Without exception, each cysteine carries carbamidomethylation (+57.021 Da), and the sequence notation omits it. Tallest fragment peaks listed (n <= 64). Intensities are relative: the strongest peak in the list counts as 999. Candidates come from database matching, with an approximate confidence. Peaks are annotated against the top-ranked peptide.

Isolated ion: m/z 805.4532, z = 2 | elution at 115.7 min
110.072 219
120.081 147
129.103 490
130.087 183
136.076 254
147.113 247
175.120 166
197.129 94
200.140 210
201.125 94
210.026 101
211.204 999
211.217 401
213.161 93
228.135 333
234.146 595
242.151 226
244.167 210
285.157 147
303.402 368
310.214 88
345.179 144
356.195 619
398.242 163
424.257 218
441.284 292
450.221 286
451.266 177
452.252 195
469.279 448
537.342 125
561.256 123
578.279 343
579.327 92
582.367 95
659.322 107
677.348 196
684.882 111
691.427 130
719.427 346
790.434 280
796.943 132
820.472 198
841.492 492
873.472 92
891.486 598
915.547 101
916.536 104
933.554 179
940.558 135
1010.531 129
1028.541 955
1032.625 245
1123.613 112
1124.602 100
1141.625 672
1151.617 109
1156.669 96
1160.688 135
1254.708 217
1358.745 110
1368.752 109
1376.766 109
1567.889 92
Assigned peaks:
110.072,imm H
129.103,y1-H2O
130.087,y1-NH3
147.113,y1
200.140,int IN-CO
213.161,int LV
228.135,int IN
234.146,y2
242.151,b3
285.157,int GIN
345.179,y3-H2O
356.195,b4
398.242,int GINI
441.284,a5
450.221,y4
451.266,b5-H2O
452.252,b5-NH3
469.279,b5
561.256,y5-NH3
578.279,y5
582.367,b6
677.348,y6
684.882,y12^2+
691.427,a7
719.427,b7
790.434,y7
796.943,precursor-NH3^2+
820.472,b8
873.472,y8-H2O
891.486,y8
915.547,b9-H2O
916.536,b9-NH3
933.554,b9
1010.531,y9-H2O
1028.541,y9
1032.625,b10
1123.613,y10-H2O
1124.602,y10-NH3
1141.625,y10
1160.688,b11
1254.708,y11
1358.745,b13-H2O
1368.752,y12
1376.766,b13
Possible peptides:
1. AGINILHTLVQSESK - firm, 99%
Chemical formula: C70H120N20O23
Calculated mass: 1608.8835 Da
Intensity explained: 71%
Bond coverage: 11 of 14
Observed mass: 1608.892 Da
Stretches of unproven order: A1-I3, S12-E13

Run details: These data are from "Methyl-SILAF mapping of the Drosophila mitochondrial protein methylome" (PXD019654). The origin of the sample is Drosophila melanogaster. Peptides were produced with trypsin as the protease. Fragmented using HCD.